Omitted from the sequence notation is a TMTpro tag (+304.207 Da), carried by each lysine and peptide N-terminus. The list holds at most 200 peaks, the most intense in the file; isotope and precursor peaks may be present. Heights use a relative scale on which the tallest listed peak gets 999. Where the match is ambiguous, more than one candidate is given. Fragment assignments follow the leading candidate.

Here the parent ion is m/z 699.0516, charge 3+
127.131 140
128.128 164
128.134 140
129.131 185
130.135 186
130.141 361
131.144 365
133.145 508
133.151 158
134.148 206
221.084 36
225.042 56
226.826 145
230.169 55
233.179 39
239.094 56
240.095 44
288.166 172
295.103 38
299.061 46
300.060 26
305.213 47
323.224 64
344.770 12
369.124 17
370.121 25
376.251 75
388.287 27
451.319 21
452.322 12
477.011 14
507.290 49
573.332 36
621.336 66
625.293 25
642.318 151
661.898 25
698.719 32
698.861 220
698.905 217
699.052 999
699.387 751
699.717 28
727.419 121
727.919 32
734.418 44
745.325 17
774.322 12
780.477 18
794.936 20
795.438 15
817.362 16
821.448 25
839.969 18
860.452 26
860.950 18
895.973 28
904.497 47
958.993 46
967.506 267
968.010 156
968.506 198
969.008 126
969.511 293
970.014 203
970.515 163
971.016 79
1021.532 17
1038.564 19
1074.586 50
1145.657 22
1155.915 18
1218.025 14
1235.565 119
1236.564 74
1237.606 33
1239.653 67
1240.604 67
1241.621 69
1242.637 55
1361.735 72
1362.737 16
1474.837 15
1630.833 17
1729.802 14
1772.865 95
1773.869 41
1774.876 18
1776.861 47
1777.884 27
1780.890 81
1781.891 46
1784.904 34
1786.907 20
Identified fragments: 127.13 [reporter ion]; 128.13 [reporter ion]; 128.13 [reporter ion]; 129.13 [reporter ion]; 130.14 [reporter ion]; 130.14 [reporter ion]; 131.14 [reporter ion]; 133.15 [reporter ion]; 133.15 [reporter ion]; 134.15 [reporter ion]; 288.17 [y(2)]; 305.21 [cleaved tag]; 376.25 [b(1)]; 507.29 [b(2)]; 573.33 [y(7)++]; 621.34 [b(3)]; 625.29 [y(5)-NH3]; 642.32 [y(5)]; 699.05 [p+++]; 699.39 [p+++ M+1]; 699.72 [p+++ M+2]; 727.42 [b(8)++]; 727.92 [b(8)++ M+1]; 734.42 [b(4)]; 794.94 [y(11)++]; 795.44 [y(11)++ M+1]; 821.45 [b(5)]; 839.97 [b(10)++]; 860.45 [y(12)++]; 860.95 [y(12)++ M+1]; 895.97 [b(11)-NH3++]; 904.50 [b(11)++]; 1021.53 [b(7)]; 1145.66 [y(7)]; 1361.74 [y(9)]; 1362.74 [y(9) M+1]
Best match: AMNISEAKPQEP[+15.9949]R
P(correct): 0.75
Next best: another sequence or form - 0.25

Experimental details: Proteolysis: trypsin. Instrument = Orbitrap Fusion Lumos.